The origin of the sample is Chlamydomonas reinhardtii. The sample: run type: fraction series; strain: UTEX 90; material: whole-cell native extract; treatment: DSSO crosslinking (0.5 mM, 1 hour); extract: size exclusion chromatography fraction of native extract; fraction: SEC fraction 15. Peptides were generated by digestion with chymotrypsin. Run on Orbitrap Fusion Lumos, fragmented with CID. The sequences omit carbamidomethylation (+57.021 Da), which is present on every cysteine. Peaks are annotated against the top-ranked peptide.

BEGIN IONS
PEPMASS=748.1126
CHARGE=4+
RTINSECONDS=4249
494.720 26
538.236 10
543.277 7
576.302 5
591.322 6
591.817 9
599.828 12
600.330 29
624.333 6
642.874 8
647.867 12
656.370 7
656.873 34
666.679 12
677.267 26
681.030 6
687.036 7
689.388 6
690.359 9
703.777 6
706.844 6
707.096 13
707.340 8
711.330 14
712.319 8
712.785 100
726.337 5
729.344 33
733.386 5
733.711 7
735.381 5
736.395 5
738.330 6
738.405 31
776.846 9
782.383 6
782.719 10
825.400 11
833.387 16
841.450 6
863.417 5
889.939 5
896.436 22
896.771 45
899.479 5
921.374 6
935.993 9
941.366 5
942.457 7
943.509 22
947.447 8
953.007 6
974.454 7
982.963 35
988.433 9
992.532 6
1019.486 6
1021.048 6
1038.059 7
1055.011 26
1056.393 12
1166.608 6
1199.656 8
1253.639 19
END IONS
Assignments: y7 921.374; b16 2+ 899.479; b18 3+ 666.679; b19 3+ 690.359; b21 3+ 782.383; b22 3+ 825.400; b23 3+ 863.417; b24 3+ 896.436; b21 3+ iso1 782.719; b24 3+ iso1 896.771
Peptide call: EAQKRETRAALETLAEAEAEM[Oxidation]ENVHF (confidence 0.90)
Mods: oxidation on M21; Matched intensity: 16%; Bond coverage: 7 of 25; Stretches of unproven order: E1-E16, A17-E18, E20-M21, H25-F26